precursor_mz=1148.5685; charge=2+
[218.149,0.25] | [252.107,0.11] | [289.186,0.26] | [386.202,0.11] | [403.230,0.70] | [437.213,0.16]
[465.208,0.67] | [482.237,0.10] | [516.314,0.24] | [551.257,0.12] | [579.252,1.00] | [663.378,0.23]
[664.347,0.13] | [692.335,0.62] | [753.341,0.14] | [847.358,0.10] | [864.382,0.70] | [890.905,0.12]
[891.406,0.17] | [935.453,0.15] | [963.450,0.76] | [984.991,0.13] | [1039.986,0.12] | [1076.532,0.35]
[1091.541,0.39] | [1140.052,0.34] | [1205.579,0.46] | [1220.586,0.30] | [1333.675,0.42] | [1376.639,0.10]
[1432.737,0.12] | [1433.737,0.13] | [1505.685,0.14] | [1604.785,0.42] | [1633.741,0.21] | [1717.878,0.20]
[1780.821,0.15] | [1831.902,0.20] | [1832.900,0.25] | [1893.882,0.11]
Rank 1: unassigned

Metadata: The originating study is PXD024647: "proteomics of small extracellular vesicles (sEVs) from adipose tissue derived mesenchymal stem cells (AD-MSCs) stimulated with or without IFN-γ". The sample derives from Homo sapiens. Experimental condition: strain: adipose tissue-derived mesenchymal stem cells (passage 4); material: small extracellular vesicles from culture supernatant; treatment: interferon gamma pre-conditioning; medium: serum-free advanced DMEM with GlutaMAX; time: 48 h conditioning; extract: ultracentrifugation-enriched small extracellular vesicles, tryptic digest. The sample was digested using trypsin. Spectra were acquired on Q Exactive HF.